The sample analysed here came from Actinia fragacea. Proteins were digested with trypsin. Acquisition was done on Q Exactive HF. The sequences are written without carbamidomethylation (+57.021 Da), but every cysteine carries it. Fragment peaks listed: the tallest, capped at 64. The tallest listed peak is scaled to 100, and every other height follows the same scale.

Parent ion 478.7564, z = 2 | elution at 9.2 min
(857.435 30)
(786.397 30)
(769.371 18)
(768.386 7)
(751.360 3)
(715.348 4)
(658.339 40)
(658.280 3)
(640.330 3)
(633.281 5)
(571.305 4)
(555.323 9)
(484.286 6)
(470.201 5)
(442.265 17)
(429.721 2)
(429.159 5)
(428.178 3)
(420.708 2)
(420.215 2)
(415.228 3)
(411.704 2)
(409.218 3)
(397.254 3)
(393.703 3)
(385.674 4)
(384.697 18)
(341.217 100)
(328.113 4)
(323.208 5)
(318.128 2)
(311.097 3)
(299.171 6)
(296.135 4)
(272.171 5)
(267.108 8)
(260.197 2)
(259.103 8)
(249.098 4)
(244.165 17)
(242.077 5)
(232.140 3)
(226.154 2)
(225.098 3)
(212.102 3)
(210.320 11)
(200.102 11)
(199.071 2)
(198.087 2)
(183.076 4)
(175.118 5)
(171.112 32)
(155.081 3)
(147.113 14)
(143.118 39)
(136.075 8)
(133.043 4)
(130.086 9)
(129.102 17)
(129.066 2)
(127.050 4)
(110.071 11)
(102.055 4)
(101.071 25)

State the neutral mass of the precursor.
Applying (m/z − 1.00728) × 2 yields 955.498 Da.

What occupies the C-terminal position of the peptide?
K = lysine.

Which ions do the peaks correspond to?
147.113 is y1+ +K; 244.165 is y2+ +P; 341.217 is y3+ +P; 442.265 is y4+ +T; 571.305 is y5+ +E; 658.339 is y6+ +S; 786.397 is y7+ +Q; 393.703 is y7++; 857.435 is y8+ +A; 171.112 is b2+ +VA; 299.171 is b3+ +Q; 129.102 is y1-H2O+; 130.086 is y1-NH3+; 226.154 is y2-H2O+; 323.208 is y3-H2O+; 640.330 is y6-H2O+; 768.386 is y7-H2O+; 769.371 is y7-NH3+; 384.697 is y7-H2O++; 420.215 is y8-H2O++; 420.708 is y8-NH3++; 143.118 is a2+; 200.102 is int(AQ); 318.128 is int(SET); 101.071 is imm. Q; 102.055 is imm. E

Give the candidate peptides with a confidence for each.
VAQSETPPK (confidence 0.99)

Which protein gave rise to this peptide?
Ubiquitin carboxyl-terminal hydrolase (LOC116289244, A0A6P8HA04, Actinia tenebrosa), residues 705 to 713.